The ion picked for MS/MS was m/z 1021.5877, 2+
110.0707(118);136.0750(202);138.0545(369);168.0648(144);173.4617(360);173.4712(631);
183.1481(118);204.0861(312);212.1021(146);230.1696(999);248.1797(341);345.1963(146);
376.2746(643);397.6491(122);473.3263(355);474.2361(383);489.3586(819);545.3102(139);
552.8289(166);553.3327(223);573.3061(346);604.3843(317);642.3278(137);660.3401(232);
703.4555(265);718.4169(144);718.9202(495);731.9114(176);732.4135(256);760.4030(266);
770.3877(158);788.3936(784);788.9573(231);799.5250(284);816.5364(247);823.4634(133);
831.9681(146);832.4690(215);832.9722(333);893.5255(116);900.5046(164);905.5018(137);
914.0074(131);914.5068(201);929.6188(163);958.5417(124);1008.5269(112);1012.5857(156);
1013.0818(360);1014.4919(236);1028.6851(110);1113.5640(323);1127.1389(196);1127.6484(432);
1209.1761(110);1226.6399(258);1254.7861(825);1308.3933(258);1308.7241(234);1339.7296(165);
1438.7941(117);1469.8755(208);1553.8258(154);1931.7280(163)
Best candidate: [TMT6plex]-DEVSQPEVLIVDLK[TMT6plex] - 99%
Mods: a TMT 6/10/11-plex tag on the N-terminus and a TMT 6/10/11-plex tag on K14
Monoisotopic mass: 2041.1713 Da
Explained intensity: 52%
Bonds covered: 12 of 13
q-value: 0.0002
Species: Chaetomium thermophilum
Neutral mass: 2041.161 Da
Stretches of unproven order: P6-E7
Ions assigned:
m/z 376.27: y1
m/z 489.36: y2
m/z 604.38: y3
m/z 703.46: y4
m/z 816.54: y5
m/z 929.62: y6
m/z 1028.69: y7
m/z 1254.79: y9
m/z 1469.88: y11
m/z 345.20: b1
m/z 474.24: b2
m/z 573.31: b3
m/z 660.34: b4
m/z 788.39: b5
m/z 1014.49: b7
m/z 1113.56: b8
m/z 1226.64: b9
m/z 1339.73: b10
m/z 1438.79: b11
m/z 1553.83: b12
m/z 642.33: b4-H2O
m/z 770.39: b5-H2O
m/z 545.31: a3
m/z 760.40: a5
m/z 1012.59: prec-H2O++
m/z 1013.08: prec-NH3++
m/z 230.17: intact tag

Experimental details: Source organism: Thermochaetoides thermophila. Cleavage enzyme: trypsin. How were the spectra acquired? On Q Exactive Plus, using HCD.